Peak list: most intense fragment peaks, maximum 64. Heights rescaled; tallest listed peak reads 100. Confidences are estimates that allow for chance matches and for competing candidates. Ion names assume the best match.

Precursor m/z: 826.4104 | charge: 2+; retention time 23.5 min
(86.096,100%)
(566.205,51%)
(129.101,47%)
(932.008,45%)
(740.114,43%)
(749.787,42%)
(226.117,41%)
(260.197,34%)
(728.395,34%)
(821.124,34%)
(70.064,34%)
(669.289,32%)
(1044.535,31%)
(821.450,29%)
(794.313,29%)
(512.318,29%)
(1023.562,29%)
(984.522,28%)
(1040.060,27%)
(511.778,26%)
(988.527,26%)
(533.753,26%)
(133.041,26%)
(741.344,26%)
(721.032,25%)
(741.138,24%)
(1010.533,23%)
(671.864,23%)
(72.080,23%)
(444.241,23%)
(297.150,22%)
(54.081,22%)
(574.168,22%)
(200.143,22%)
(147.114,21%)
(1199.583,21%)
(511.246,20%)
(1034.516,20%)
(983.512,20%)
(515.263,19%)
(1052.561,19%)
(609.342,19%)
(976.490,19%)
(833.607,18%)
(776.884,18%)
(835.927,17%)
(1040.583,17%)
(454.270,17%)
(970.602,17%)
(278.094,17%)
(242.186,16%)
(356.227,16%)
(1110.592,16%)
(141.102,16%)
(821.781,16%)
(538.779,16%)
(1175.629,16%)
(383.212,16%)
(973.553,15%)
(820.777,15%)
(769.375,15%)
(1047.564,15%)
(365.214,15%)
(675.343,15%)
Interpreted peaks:
278.09 → y3 +SGD
566.21 → y7
794.31 → y9 +DI
242.19 → b2 +IK
973.55 → b8
728.40 → b6-NH3
86.10 → Imm-L/I
Best candidate: IKEFLNIDIGGSSSGD (fairly confident, 90%)
Formula: C71H114N18O27; Precursor error: -2.3 ppm; Source protein: ADP/ATP translocase (SLC25A31, F7DPW3); Position in protein: 308-323; Organism: Equus caballus

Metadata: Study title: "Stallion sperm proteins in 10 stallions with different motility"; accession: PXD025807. Sample: Equus caballus. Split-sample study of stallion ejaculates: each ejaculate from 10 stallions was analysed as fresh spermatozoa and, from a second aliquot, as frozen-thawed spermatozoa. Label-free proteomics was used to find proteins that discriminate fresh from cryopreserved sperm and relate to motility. Proteolysis: trypsin. Fragmentation mode: CID.